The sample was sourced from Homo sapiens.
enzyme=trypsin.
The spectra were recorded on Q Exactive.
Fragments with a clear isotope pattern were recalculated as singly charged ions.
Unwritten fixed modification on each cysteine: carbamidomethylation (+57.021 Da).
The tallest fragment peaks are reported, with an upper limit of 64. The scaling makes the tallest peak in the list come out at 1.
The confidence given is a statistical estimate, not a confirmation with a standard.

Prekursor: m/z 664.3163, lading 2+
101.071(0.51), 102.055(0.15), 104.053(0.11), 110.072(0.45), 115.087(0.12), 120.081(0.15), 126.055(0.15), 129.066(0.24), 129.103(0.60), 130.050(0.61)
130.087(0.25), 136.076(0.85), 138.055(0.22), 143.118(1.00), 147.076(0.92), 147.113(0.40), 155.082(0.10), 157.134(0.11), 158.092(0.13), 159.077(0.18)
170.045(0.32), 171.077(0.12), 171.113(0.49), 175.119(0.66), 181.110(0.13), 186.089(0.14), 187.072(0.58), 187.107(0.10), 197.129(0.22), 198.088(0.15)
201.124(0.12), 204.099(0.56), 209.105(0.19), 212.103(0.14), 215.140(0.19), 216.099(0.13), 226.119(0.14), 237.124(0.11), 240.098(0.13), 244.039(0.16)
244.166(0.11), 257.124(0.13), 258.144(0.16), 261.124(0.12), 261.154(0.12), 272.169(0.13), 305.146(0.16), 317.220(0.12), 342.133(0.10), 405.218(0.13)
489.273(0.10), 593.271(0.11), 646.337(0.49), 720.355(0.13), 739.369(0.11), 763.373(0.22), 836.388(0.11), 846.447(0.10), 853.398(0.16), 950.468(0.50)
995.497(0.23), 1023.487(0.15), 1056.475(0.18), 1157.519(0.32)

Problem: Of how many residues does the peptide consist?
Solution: Residue count: 12.

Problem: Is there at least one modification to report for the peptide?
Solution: No, none.

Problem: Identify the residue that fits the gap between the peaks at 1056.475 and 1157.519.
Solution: The gap comes to 101.044. The residue that fits is threonine (T), residue mass 101.048.

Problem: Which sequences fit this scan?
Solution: AVTGYRDPYTGQ
Probability correct: 0.99

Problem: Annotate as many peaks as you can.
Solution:
101.071  imm(Q)
129.066  y1-H2O
130.050  y1-NH3
136.076  imm(Y)
143.118  a2
147.076  y1
171.113  b2
186.089  y2-H2O
187.072  y2-NH3
204.099  y2
244.166  a3
258.144  int(VTG)
305.146  y3
763.373  b7
836.388  y7
995.497  a9
1023.487  b9
1056.475  y9
1157.519  y10

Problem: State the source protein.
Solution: Plectin (PLEC, Q15149), residues 3238 to 3249.

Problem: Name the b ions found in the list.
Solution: b2, b7 and b9.

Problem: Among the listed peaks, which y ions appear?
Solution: y1, y2, y3, y7, y9 and y10.